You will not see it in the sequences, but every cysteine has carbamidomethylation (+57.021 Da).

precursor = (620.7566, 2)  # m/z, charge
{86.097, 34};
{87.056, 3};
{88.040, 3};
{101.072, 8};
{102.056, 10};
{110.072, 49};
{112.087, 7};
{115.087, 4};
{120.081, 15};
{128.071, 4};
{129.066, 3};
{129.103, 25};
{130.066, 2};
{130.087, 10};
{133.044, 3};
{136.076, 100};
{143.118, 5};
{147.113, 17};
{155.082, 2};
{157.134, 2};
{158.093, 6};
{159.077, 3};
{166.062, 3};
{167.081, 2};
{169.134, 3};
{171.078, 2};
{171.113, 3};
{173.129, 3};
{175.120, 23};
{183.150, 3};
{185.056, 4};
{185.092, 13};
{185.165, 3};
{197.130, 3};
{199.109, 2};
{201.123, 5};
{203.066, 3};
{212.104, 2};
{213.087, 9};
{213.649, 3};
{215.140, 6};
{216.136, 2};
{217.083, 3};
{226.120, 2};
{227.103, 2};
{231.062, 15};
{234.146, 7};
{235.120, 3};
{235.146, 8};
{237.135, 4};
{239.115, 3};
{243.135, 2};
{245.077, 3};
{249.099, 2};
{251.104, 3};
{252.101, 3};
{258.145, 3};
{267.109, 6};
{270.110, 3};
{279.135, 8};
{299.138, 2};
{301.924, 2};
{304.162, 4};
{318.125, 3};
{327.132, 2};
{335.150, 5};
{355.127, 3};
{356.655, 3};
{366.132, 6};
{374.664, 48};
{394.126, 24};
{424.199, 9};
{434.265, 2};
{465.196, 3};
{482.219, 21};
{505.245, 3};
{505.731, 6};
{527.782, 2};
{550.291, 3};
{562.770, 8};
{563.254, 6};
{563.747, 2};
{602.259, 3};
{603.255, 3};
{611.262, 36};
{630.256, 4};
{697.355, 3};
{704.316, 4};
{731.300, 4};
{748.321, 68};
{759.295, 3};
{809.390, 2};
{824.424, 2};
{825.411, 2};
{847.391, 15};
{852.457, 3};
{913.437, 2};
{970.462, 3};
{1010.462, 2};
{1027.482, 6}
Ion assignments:
175.120: y1
335.150: y2
482.219: y3
611.262: y4
748.321: y5
374.664: y5²⁺
847.391: y6
424.199: y6²⁺
1010.462: y7
505.731: y7²⁺
231.062: b2
394.126: b3
630.256: b5
759.295: b6
158.093: y1-NH3
318.125: y2-NH3
465.196: y3-NH3
731.300: y5-NH3
88.040: a1
203.066: a2
366.132: a3
602.259: a5
237.135: internal-VH
239.115: internal-HE-CO
249.099: internal-HE-H2O
267.109: internal-HE
102.056: imm E
110.072: imm H
112.087: imm R-NH3
120.081: imm F
133.044: imm C(cam)
136.076: imm Y
Interpretation: DDYVHEFCR, 99%
Mods: only the fixed ones | Chemical formula: C53H73N15O18S | Calculated mass: 1239.4979 Da | Bonds covered: 7 of 8 | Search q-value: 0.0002 | Species: Homo sapiens | Precursor neutral mass: 1239.499 Da

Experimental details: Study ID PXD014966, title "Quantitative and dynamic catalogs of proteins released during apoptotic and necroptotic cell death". Species of origin: Homo sapiens. The sample: time: 7 h; method: label-free. Digested with trypsin. Fragmentation method: HCD.